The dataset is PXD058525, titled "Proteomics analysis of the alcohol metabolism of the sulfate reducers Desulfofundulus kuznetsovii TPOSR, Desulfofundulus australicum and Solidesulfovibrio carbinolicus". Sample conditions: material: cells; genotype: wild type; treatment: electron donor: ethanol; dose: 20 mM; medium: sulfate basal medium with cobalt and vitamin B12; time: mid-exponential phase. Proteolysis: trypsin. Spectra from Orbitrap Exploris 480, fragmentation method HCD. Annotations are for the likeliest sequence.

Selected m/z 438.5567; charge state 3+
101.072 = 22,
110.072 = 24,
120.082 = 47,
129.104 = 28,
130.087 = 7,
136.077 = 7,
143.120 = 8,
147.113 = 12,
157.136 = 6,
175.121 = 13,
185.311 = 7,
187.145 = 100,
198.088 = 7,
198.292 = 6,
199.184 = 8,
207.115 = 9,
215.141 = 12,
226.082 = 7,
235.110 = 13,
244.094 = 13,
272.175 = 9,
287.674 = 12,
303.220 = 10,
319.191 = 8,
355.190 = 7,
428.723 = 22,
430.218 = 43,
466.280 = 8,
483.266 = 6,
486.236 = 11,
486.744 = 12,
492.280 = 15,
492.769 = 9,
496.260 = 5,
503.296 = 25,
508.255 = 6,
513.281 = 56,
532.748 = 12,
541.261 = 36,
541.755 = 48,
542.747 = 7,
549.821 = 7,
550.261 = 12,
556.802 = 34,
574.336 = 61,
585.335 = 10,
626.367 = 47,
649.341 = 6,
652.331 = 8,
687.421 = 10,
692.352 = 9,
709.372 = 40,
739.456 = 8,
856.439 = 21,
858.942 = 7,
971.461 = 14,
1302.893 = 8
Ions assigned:
187.15	a2
541.76	y9-NH3++
120.08	immonium F
709.37	y6
541.26	y9-H2O++
129.10	y1-H2O
101.07	immonium Q
428.72	y7++
856.44	y7
971.46	y8
244.09	QD internal
550.26	y9++
147.11	y1
215.14	b2
486.24	y8++
692.35	y6-NH3
466.28	y3
652.33	y5
355.19	y6++
136.08	immonium Y
130.09	y1-NH3
ID: TLQDFGGERYK (confidence 0.99)
Intensity explained: 47%
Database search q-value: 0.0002
Measured neutral mass: 1312.648 Da
Stretches of unproven order: T1-L2, G7-E8, R9-Y10
Further peaks fit a co-eluting peptide: RAVADLLAAEKR [z=3] - y1 175.12, y4 503.30, b5 513.28, y5 574.34, b6 626.37, y6 687.42, b7 739.46